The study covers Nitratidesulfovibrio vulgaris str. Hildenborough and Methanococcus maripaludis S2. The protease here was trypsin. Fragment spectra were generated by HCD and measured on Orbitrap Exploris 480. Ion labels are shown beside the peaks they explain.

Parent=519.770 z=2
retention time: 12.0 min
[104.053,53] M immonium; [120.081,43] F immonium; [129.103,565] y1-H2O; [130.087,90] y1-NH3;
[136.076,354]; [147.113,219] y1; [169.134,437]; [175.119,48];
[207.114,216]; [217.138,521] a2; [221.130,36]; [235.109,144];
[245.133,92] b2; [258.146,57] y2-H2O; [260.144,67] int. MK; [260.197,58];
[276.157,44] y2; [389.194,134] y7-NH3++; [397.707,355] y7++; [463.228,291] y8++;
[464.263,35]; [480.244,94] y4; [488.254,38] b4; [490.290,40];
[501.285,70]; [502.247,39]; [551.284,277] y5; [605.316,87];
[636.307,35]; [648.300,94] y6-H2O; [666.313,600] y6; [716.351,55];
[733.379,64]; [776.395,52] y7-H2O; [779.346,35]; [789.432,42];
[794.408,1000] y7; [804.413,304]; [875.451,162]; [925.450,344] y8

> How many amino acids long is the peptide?
The peptide has 9 residues.

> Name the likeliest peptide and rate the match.
LMKDAGFEK [0.99]
Another precursor seems to contribute: YAAQDTELK (2+), giving 235.109: b2; 260.197: y2; 490.290: y4; 605.316: y5; 733.379: y6; 804.413: y7; 875.451: y8